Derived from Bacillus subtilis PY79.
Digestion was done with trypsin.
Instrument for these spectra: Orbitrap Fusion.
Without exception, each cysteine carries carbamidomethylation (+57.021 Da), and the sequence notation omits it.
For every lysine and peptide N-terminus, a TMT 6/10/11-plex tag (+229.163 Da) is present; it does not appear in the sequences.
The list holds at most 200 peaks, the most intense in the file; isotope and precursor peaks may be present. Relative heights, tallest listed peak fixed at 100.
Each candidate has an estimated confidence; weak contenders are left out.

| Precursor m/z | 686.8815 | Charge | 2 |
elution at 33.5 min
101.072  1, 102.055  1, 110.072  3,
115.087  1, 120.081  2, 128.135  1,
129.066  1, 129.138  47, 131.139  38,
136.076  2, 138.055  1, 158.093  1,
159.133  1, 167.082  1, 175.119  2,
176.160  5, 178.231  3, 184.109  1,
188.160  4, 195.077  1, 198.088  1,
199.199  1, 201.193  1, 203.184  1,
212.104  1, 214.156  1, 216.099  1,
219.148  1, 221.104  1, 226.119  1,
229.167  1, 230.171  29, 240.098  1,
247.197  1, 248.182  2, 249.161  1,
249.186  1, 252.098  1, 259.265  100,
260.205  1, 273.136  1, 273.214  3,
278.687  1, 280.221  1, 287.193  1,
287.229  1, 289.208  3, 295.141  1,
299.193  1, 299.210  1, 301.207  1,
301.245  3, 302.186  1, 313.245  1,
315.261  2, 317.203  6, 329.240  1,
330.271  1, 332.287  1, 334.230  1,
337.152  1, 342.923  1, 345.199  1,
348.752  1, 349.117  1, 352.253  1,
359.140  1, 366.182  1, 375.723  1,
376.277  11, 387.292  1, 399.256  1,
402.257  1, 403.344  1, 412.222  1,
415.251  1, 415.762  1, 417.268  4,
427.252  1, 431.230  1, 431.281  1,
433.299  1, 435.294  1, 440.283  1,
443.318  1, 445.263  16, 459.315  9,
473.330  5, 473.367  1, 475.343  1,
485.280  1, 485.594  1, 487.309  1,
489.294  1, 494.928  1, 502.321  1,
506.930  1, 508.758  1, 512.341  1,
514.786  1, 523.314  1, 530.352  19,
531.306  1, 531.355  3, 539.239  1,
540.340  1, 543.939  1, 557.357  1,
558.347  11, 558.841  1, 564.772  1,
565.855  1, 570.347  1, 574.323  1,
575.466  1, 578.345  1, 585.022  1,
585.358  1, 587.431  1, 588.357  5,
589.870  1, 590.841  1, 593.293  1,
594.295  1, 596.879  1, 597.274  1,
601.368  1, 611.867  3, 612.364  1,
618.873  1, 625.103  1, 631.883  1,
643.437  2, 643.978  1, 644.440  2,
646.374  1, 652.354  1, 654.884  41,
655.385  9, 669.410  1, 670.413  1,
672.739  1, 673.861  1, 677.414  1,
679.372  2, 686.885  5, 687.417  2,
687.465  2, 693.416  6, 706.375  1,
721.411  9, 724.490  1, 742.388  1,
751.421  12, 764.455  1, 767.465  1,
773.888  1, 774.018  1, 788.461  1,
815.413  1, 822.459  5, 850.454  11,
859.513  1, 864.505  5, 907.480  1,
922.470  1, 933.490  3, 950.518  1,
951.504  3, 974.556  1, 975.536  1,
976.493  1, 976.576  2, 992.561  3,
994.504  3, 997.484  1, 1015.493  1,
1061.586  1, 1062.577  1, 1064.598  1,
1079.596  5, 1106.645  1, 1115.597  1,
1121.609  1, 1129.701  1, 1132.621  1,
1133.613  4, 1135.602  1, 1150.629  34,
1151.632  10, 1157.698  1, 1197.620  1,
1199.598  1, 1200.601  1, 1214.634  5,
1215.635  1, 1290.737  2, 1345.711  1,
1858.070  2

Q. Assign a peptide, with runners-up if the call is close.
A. SQIYEM[+15.9949]K
Probability correct: 99%

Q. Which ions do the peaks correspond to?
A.
reporter: 129.138
parent-CH4SO++: 654.884
reporter: 131.139
tag ion: 230.171
a(3): 530.352
b(2): 445.263
y(4)-CH4SO: 751.421
b(3): 558.347
b(5): 850.454
y(1): 376.277
y(2)-CH4SO: 459.315
b(4): 721.411
parent-CH4SO++ 13C: 655.385
b(1): 317.203
a(4): 693.416
a(5): 822.459
y(3)-CH4SO: 588.357
y(5)-CH4SO: 864.505
parent++: 686.885
a(2): 417.268
a(1): 289.208
b(6)-CH4SO: 933.490
a(3) 13C: 531.355
y(6)-CH4SO: 992.561
immonium Y: 136.076
b(2)-H2O: 427.252
y(4): 815.413
immonium Q: 101.072
reporter: 128.135
y(2): 523.314
b(3)-H2O: 540.340
y(3): 652.354
b(6): 997.484
immonium E: 102.055

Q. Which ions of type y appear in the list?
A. y1, y2, y3 and y4.

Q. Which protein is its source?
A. Beta-galactosidase GanA (ganA, O07012), residues 533 to 539.

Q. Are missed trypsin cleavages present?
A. No.

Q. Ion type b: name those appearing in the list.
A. b1, b2, b3, b4, b5 and b6.